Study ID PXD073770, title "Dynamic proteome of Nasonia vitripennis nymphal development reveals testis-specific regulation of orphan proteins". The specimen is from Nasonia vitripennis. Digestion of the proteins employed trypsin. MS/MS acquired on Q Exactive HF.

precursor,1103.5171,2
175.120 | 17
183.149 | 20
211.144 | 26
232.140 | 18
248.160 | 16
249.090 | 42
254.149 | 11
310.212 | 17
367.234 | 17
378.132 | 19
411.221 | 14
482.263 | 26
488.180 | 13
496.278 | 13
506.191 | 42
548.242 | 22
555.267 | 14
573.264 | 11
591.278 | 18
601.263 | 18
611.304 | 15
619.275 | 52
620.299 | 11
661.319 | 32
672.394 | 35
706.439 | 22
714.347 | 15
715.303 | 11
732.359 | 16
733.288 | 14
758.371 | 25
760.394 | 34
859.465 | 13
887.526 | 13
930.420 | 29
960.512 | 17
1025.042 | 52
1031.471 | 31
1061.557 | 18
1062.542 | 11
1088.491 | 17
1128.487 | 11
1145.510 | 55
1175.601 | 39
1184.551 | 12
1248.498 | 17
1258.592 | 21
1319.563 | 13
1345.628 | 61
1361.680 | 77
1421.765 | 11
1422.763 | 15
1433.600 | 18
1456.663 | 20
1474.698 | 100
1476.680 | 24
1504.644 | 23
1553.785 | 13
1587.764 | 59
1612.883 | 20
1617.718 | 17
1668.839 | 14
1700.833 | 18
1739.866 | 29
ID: M[Oxidation]TEQLIESINTGDFEAYTK
Probability: 99%
Molecular formula: C95H148N22O36S
Precursor mass error: +2.2 ppm
Matched intensity: 40%
Bonds covered: 15 of 18
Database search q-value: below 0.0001
Measured neutral mass: 2205.020 Da
Order taken from the database: M1-T2, G12-D13, T18-K19
Interpreted peaks: 248.16 [y(2)] | 249.09 [b(2)] | 378.13 [b(3)] | 411.22 [y(3)] | 482.26 [y(4)] | 488.18 [b(4)-H2O] | 506.19 [b(4)] | 573.26 [y(10)^2+] | 601.26 [b(5)-H2O] | 611.30 [y(5)] | 619.28 [b(5)] | 714.35 [b(6)-H2O] | 732.36 [b(6)] | 758.37 [y(6)] | 930.42 [y(8)] | 1031.47 [y(9)] | 1128.49 [y(10)-NH3] | 1145.51 [y(10)] | 1258.59 [y(11)] | 1345.63 [y(12)] | 1456.66 [y(13)-H2O] | 1587.76 [y(14)] | 1700.83 [y(15)]
Probably co-isolated: EFGGTVLANAC[Carbamidomethyl]GPC[Carbamidomethyl]IGQWDR/2 at m/z 1104.49, with 175.12 [y(1)] | 591.28 [b(6)] | 1088.49 [y(9)] | 1319.56 [y(11)] | 1433.60 [y(12)] | 1504.64 [y(13)] | 1617.72 [y(14)]